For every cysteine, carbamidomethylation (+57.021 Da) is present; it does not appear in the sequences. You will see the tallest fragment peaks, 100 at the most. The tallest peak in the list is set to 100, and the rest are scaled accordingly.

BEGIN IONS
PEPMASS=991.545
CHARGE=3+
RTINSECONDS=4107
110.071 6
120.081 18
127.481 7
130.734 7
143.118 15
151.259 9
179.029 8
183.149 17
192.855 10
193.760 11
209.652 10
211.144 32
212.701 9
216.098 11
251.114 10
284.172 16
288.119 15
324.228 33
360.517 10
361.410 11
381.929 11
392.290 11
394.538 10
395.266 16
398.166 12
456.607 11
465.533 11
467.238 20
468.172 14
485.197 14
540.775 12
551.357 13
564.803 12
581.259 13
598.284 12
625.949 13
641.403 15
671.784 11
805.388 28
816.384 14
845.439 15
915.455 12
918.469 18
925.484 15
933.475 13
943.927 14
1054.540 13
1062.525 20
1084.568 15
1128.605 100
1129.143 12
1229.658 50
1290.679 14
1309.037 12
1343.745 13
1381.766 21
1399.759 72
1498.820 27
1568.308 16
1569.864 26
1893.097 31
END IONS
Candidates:
1) QSAESIFAVFPLLAVGITPILGSYVDHK (prob. 90%)
PTMs: none
Molecular formula: C140H218N32O39
Calculated mass: 2971.6059 Da
Explained intensity: 64%
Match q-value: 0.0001
Measured neutral mass: 2971.613 Da
Ion assignments:
110.071,imm H
120.081,imm F
183.149,internal-PL-CO
211.144,internal-PL
216.098,b2+
284.172,y2+
288.119,internal-SAE
324.228,internal-PLL
395.266,internal-PLLA
398.166,b4-H2O+
485.197,b5-H2O+
551.357,internal-PLLAVG
564.803,y10++
598.284,b6-H2O+
805.388,y7+
816.384,b8-H2O+
915.455,b9-H2O+
918.469,y8+
933.475,b9+
1062.525,b10-H2O+
1128.605,y10+
1229.658,y11+
1290.679,b12+
1343.745,y25++
1381.766,y13-H2O+
1399.759,y13+
1498.820,y14+
1569.864,y15+
1893.097,y18+

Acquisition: Sample origin: Prevotella intermedia ATCC 25611 = DSM 20706. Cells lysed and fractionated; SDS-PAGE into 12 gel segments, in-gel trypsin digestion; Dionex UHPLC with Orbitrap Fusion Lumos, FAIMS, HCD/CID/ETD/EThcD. Sample conditions: strain: ATCC 25611. Proteins were proteolysed with trypsin. Acquisition instrument: Orbitrap Fusion Lumos.